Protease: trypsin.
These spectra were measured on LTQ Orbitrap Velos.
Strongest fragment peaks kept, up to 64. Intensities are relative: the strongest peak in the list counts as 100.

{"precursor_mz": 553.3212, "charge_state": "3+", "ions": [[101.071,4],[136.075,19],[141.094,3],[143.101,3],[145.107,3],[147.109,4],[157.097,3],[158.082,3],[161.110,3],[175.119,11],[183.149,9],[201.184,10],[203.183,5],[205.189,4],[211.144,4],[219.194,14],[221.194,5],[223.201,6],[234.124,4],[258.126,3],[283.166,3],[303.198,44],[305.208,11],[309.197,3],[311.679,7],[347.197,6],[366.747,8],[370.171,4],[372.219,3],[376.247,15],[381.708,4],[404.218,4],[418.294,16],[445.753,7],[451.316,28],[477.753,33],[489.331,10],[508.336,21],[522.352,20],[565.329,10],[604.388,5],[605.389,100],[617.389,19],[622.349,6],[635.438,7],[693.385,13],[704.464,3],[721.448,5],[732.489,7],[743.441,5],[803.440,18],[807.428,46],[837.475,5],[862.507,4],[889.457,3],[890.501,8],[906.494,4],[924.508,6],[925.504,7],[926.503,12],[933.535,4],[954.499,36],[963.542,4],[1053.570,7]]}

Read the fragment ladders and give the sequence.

The precursor at m/z 553.3212 with charge 3+ has a neutral mass of 1656.942 Da.

y ions, from the C-terminus, starting at water plus a proton (19.018):
y1 451.316: +432.298 = K(+304.21)
y2 508.336: +57.020 = G
y3 605.389: +97.053 = P
Between the last y ion and the whole peptide (MH+): 1052.56 = an unassigned stretch

b series, N-terminal end first, starting from the mass of a proton (1.007):
b1 418.294: +417.287 = L/I with the terminal +304.21
b2 565.329: +147.035 = M(+15.99)
b3 622.349: +57.020 = G
b4 693.385: +71.036 = A
b5 807.428: +114.043 = N
b6 954.499: +147.071 = F
b7 1053.570: +99.071 = V
Remainder from the last b ion to MH+ minus water: 586.37 = an unassigned stretch

(+304.21)-IM(+15.99)GANFVPGK(+304.21), calculated mass 1656.948 Da, is the peptide that was matched. The masses do not tell L from I, so that choice is not read from the ladders.

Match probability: 0.99
Peak identities: 303.198 = y3++, 418.294 = b1, 451.316 = y1, 508.336 = y2, 565.329 = b2, 605.389 = y3, 622.349 = b3, 693.385 = b4, 807.428 = b5, 890.501 = b6-CH4SO, 926.503 = a6, 954.499 = b6, 1053.570 = b7